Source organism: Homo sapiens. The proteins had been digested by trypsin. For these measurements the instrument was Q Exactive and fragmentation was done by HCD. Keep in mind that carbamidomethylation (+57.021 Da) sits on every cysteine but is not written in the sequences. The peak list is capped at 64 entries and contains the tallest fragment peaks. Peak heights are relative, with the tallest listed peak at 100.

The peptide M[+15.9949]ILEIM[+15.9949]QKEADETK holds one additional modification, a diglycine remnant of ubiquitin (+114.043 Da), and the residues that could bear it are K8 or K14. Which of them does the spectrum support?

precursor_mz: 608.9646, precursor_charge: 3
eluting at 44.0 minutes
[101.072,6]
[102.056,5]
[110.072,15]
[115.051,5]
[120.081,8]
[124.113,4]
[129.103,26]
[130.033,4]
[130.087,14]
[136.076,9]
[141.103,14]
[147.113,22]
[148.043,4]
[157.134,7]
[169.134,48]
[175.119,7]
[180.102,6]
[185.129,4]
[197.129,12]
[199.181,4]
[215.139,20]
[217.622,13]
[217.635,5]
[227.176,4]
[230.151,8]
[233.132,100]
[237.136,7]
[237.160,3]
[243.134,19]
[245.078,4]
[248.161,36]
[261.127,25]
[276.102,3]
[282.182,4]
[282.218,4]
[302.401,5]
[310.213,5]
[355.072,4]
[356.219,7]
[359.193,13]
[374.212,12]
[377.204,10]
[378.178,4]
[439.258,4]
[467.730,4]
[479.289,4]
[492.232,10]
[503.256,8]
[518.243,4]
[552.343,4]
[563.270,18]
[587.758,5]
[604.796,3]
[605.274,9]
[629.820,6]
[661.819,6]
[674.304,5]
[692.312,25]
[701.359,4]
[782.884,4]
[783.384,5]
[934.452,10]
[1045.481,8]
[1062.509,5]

The modification is assigned to K8: M[+15.9949]ILEIM[+15.9949]QK[+114.0429]EADETK. The fragment evidence, y1+ at 147.113, y2+ at 248.161 and y6+ at 692.312, agrees with K8 but not with K14.

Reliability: 99%
Peak assignments: 233.132 = a2+, 248.161 = y2+, 129.103 = y1-H2O+, 692.312 = y6+, 261.127 = b2+, 147.113 = y1+, 215.139 = int. LE-CO, 243.134 = int. LE, 563.270 = y5+, 130.087 = y1-NH3+, 359.193 = y3-H2O+, 197.129 = b2-CH4SO+, 374.212 = b3+, 377.204 = y3+, 492.232 = y4+, 934.452 = y7+, 605.274 = y9++, 503.256 = b4+, 230.151 = y2-H2O+, 1045.481 = y8-NH3+, 356.219 = int. ILE, 180.102 = y3-H2O++, 629.820 = y10-CH4SO++, 661.819 = y10++, 101.072 = Q immonium, 310.213 = b3-CH4SO+, 102.056 = E immonium, 1062.509 = y8+, 783.384 = y12++ isotope, 674.304 = y6-H2O+, 782.884 = y12++, 227.176 = int. IL, 199.181 = int. IL-CO, 552.343 = b5-CH4SO+, 467.730 = y7++, 439.258 = b4-CH4SO+, 245.078 = int. DE, 518.243 = int. M[+15.9949]QK[+114.0429], 276.102 = int. M[+15.9949]Q